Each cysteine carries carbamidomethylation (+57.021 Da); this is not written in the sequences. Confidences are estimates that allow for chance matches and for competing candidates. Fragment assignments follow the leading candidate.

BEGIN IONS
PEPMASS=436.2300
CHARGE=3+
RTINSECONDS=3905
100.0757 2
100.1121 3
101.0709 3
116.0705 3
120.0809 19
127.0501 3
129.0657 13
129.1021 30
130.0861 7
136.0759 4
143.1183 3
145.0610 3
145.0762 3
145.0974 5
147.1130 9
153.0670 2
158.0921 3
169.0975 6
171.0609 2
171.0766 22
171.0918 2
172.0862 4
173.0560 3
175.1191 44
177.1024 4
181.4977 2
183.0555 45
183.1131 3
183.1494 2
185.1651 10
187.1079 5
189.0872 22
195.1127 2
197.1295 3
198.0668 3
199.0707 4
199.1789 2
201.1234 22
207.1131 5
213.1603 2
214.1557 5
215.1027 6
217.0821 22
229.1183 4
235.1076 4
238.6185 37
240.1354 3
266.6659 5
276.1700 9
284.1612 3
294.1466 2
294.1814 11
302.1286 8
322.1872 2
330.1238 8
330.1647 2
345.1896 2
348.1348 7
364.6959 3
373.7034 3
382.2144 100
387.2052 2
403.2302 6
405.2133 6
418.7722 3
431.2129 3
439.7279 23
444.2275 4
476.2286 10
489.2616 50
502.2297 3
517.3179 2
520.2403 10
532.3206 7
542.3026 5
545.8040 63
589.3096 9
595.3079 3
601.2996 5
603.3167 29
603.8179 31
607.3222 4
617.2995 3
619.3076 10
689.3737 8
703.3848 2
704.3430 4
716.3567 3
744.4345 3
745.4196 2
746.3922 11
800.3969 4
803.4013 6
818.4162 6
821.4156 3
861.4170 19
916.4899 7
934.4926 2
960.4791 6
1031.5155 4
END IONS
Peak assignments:
  175.1191 y1 +R
  403.2302 y3 +LD
  382.2144 y6++ +GFR
  439.7279 y7++ +D
  489.2616 y8++ +V
  545.8040 y9++ +I
  603.3167 y10++ +D
  217.0821 b2 +TD
  330.1647 b3 +I
  158.0921 y1-NH3
  542.3026 y4-NH3
  689.3737 y5-NH3
  345.1896 y5-NH3++
  746.3922 y6-NH3
  373.7034 y6-NH3++
  861.4170 y7-NH3
  431.2129 y7-NH3++
  199.0707 b2-H2O
  189.0872 a2
  145.0610 internal-DG-CO
  173.0560 internal-DG
  185.1651 internal-IV-CO
  187.1079 internal-VD-CO
  201.1234 internal-DI-CO
  213.1603 internal-IV
  215.1027 internal-VD
  229.1183 internal-DI
  476.2286 internal-DGFR
  120.0809 imm F
  603.8179 y10++ iso1
Top hit: TDIVDGFRLDR (0.99)
Mods: none; Molecular formula: C56H91N17O19; Theoretical neutral mass: 1305.6677 Da; Cleavages seen: 7 of 10; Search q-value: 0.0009; Protein match: Amine oxidase domain-containing protein (KIW84_015059, A0A9D5BPR0); Location: 84-94; Protein's organism: Pisum sativum; Order taken from the database: G6-R8, L9-D10

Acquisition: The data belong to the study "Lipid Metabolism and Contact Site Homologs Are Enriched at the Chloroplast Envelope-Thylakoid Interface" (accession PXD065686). The sample is from Lathyrus oleraceus. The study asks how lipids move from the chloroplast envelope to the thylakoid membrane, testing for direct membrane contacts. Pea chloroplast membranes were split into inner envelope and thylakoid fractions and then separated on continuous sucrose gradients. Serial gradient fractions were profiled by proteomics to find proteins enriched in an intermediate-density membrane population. Experimental condition: material: chloroplast membrane fraction; extract: sucrose gradient membrane fraction, in-gel tryptic digest. Peptides were produced with trypsin as the protease. These spectra were measured on Orbitrap Eclipse.